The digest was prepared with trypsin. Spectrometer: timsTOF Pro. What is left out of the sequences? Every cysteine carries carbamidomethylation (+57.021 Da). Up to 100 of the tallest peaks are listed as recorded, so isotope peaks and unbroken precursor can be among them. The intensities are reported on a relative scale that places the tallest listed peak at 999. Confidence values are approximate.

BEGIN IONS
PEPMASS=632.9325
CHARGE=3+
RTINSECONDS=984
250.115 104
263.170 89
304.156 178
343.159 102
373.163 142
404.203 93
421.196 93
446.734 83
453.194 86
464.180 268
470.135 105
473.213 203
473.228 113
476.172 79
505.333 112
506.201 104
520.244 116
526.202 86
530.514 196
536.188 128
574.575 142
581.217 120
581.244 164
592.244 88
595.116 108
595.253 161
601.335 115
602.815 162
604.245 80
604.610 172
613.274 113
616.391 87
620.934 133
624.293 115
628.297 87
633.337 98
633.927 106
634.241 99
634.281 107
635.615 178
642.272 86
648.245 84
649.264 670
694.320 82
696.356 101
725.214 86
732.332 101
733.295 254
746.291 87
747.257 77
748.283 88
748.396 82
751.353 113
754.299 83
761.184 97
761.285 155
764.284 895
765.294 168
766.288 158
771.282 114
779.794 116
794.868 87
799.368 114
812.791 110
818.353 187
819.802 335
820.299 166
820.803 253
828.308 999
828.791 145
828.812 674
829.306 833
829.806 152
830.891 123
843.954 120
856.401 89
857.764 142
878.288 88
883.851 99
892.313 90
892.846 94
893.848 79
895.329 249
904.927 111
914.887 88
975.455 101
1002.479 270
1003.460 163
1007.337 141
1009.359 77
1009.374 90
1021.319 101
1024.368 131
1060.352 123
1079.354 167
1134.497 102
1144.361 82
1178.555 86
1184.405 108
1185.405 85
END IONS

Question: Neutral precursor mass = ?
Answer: 1895.776 Da, which is the difference m/z − 1.00728 multiplied by 3.

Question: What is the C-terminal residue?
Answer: Arginine, R.

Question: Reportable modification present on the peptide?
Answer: No.

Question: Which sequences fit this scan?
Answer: LKPPNYCEMDGQCER
Certainty: near certain, 99%
Alternatives: none

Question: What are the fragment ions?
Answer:
y2: 304.156
y3: 464.180
y4: 592.244
y5: 649.264
b6-NH3: 696.356
y6-H2O: 746.291
y6-NH3: 747.257
int PPNYCE: 761.285
y6: 764.284
y6+i: 765.294
y12(2+): 779.794
y13-NH3(2+): 819.802
y13-NH3(2+)+i: 820.299
y13-NH3(2+)+2i: 820.803
y13(2+): 828.308
y13(2+)+i: 828.812
b7-NH3: 856.401
y14-NH3(2+): 883.851
y7: 895.329
y8-NH3: 1007.337
y8: 1024.368
y9: 1184.405
y9+i: 1185.405